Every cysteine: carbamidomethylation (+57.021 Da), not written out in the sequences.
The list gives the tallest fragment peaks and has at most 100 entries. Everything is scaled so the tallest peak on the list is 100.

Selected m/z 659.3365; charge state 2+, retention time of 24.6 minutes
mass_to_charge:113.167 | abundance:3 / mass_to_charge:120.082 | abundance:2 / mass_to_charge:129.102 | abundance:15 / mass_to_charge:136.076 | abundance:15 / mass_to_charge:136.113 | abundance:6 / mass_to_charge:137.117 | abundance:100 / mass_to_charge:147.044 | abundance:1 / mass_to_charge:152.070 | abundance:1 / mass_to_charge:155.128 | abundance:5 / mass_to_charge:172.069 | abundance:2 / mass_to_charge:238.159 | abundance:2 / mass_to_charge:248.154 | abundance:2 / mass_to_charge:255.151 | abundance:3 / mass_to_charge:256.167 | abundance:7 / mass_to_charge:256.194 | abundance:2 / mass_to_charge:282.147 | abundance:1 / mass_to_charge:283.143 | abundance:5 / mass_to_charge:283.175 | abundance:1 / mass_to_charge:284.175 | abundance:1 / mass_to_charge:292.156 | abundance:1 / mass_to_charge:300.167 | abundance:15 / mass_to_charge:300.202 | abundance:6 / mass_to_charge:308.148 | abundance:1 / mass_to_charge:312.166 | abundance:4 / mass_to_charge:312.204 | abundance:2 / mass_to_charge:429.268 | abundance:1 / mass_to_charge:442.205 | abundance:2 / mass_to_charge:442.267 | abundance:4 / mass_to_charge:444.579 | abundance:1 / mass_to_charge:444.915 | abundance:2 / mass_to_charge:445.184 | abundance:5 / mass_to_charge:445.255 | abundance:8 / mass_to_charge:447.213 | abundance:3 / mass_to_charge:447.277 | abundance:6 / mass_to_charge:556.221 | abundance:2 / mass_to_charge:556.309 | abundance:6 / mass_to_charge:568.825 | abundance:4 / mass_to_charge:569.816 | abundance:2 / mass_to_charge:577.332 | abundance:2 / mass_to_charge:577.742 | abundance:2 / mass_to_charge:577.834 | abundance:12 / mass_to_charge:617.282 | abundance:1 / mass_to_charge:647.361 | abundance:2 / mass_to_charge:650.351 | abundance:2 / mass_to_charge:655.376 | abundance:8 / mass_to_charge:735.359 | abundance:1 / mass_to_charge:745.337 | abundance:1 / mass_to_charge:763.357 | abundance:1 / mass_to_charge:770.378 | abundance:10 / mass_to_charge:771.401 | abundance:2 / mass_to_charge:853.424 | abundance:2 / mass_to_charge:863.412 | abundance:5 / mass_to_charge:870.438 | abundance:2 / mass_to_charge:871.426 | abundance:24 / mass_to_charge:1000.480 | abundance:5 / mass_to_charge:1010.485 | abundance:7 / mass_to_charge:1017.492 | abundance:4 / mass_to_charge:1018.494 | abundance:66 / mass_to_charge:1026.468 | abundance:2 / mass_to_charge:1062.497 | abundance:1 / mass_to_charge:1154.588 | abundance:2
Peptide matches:
  YK[Label:13C(6)15N(2)]FTDVNGETK[Label:13C(6)15N(2)] (very high)
Mods: a heavy SILAC label on K2 and a heavy SILAC label on K11
Chemical formula: C46[13C]12H88N10[15N]4O20
Backbone bonds with an ion: 6 of 10
Protein match: DNA-binding protein StpA (stpA, P0ACG2)
Protein positions: 97-107
Protein's organism: Escherichia coli
Order not shown by the fragments: D5-E9
Fragment ions: 120.082 is F immonium, 136.076 is Y immonium, 137.117 is y_1-18, 155.128 is y_1, 238.159 is y_2-18, 770.378 is y_7, 853.424 is y_8-18, 871.426 is y_8, 1000.480 is y_9-18, 1018.494 is y_9, 1062.497 is b_9, 1154.588 is y_10

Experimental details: The sample material stems from Escherichia coli. Protease for the digest: trypsin. The instrument was LTQ Orbitrap Elite, and the fragmentation method was HCD.